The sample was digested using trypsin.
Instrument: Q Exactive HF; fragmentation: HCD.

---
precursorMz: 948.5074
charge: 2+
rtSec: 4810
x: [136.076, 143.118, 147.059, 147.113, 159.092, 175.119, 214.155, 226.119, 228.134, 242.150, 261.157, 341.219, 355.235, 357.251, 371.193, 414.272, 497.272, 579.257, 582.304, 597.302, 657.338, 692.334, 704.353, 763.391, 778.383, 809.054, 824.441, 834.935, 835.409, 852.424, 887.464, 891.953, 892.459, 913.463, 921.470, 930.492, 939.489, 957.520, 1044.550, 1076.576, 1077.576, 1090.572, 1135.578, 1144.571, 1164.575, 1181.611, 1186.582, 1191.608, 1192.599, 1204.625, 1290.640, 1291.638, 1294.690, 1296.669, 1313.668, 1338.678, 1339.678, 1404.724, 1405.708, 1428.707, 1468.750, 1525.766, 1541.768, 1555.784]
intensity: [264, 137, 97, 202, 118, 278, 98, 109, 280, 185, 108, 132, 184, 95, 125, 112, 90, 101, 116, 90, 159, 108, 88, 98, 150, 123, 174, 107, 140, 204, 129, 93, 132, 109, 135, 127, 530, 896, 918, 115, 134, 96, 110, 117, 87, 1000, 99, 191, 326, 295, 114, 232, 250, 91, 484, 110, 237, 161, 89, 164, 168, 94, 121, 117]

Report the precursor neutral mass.
1895.000 Da, from (m/z − 1.00728) × 2.

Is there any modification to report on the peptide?
Yes, the following: propionamide on C5.

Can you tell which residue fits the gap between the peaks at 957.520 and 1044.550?
Between the peaks lies a gap of 87.030, matching serine (S), for which the residue mass is 87.032.

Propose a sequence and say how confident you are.
* LNLSC[Propionamide]IHSPVVNELMR | 90%

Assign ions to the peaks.
1181.61 y10, 1044.55 y9, 957.52 y8, 939.49 b8, 228.13 b2, 175.12 y1, 1294.69 y11, 852.42 b7, 824.44 a7, 1468.75 y12, 778.38 y13++, 835.41 b7-NH3, 921.47 b8-H2O, 892.46 y15++ M+1, 341.22 b3, 1555.78 y13, 582.30 y10-H2O++, 1135.58 b10, 834.94 y14++, 891.95 y15++, 1164.58 y10-NH3

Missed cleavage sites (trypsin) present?
No, none.

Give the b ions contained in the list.
b2, b3, b7, b8 and b10.